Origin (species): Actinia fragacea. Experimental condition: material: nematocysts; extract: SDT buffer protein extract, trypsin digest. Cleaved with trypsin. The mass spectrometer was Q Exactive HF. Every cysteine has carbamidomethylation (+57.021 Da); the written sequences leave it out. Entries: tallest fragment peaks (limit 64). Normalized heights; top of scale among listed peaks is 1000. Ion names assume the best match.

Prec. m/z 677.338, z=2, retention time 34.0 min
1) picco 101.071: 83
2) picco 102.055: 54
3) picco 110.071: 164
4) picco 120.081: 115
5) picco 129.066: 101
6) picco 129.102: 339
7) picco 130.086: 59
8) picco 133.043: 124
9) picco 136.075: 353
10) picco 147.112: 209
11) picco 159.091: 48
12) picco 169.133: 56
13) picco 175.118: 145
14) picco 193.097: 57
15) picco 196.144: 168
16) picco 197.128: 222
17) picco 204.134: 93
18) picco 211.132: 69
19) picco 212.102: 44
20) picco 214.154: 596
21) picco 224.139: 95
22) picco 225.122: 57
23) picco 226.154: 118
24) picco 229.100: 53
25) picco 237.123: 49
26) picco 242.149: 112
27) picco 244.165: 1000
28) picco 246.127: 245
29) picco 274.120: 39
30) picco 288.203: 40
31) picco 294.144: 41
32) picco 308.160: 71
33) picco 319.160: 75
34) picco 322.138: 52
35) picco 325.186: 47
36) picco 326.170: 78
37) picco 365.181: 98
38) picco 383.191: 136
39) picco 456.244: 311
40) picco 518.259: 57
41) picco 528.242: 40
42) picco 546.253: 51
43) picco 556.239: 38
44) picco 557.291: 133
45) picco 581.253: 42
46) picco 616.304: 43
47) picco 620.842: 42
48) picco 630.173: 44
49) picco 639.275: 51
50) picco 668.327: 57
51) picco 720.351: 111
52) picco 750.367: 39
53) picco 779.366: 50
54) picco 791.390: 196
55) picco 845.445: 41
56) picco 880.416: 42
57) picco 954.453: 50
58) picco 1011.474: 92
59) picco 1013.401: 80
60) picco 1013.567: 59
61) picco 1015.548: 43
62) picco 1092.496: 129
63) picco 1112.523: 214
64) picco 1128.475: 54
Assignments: 101.071: a1, 129.102: y1-H2O, 130.086: y1-NH3, 136.075: imm(Y), 147.112: y1, 214.154: a2, 224.139: b2-H2O, 225.122: b2-NH3, 226.154: y2-H2O, 242.149: b2, 244.165: y2, 322.138: internal TGY, 325.186: b3-H2O, 326.170: b3-NH3, 383.191: b4-NH3, 456.244: y4, 546.253: b5-NH3, 557.291: y5, 616.304: b6-H2O, 668.327: p-H2O++, 720.351: y6, 779.366: b7-H2O, 791.390: y7, 880.416: b8-H2O, 954.453: y8, 1011.474: y9, 1092.496: b10-H2O, 1112.523: y10
Peptide call: QITGYAYTPDPK - firm, 99%
Calculated mass: 1352.6612 Da | Intensity explained: 63% | Backbone bonds with an ion: 9 of 11 | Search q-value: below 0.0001 | From protein: Temperature-induced lipocalin-1-like (LOC116304086, A0A6P8IR58) | Stretches of unproven order: Q1-I2, P9-D10